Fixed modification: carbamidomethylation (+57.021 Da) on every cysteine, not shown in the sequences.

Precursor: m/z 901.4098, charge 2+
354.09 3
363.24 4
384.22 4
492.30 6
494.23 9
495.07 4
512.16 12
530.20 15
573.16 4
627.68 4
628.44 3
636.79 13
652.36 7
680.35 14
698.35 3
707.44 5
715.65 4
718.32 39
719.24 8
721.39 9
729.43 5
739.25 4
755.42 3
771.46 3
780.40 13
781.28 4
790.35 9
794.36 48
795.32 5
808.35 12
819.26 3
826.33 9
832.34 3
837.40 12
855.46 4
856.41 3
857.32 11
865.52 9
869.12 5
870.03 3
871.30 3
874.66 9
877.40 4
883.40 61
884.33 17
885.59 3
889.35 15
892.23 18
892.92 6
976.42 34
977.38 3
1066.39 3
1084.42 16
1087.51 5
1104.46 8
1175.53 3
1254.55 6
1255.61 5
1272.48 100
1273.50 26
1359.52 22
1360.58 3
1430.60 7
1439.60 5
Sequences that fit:
1. ELEASPAQSGNPEETDK: 0.99
Error: +2.0 ppm | Share of listed intensity explained: 60% | Cleavages seen: 12 of 16 | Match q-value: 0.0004 | Neutral mass: 1800.805 Da
Explained peaks: b3-H2O 354.09 | y3 363.24 | y4 492.30 | b5-H2O 512.16 | b5 530.20 | y12(2+) 636.79 | b7-H2O or y13(2+) 680.35 | b7 698.35 | y6 718.32 | y6 13C 719.24 | y15(2+) 780.40 | b8-H2O 808.35 | b8 826.33 | y7 832.34 | y8-H2O 871.30 | y8 889.35 | prec-H2O(2+) 892.23 | y9 976.42 | y9 13C 977.38 | b11-H2O 1066.39 | b11 1084.42 | y10 1104.46 | y11 1175.53 | y12-H2O 1254.55 | y12-H2O 13C 1255.61 | y12 1272.48 | y12 13C 1273.50 | y13 1359.52 | y13 13C 1360.58 | y14 1430.60 | b14 1439.60

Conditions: Sample details: run type: standard; material: synthetic tryptic peptide pool. The instrument was Orbitrap Fusion ETD, and the fragmentation method was CID. Expect fragment mass errors of up to 0.5 m/z. Sample: chemically synthesised peptides.